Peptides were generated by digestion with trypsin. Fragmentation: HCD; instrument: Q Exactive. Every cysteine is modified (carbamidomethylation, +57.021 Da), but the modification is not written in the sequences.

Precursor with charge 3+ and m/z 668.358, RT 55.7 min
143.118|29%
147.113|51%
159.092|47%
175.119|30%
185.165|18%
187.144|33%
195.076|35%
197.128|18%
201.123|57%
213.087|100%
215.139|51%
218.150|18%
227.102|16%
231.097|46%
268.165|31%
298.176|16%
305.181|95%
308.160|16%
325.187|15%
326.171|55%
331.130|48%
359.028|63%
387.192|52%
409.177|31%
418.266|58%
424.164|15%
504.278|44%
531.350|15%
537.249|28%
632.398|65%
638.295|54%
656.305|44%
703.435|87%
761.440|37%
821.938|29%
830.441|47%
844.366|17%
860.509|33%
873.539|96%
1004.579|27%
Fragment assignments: {"147.11": "y1", "218.15": "y2", "305.18": "y3", "418.27": "y4", "531.35": "y5", "632.40": "y6", "703.44": "y7", "873.54": "y9", "1004.58": "y10", "830.44": "y16++", "231.10": "b2", "201.12": "y2-NH3", "821.94": "y16-NH3++", "213.09": "b2-H2O", "326.17": "b3-H2O", "187.14": "TI-CO internal", "197.13": "TI-H2O internal", "215.14": "TI internal", "656.31": "PPCSLT internal"}
Candidate: ETIPPCSLTMGIATLLSAK
ID confidence: low
Runners-up: ETIPPCSITMGIATLLSAK (low)
The I/L forms fit the peaks equally well.
Observed mass: 2002.052 Da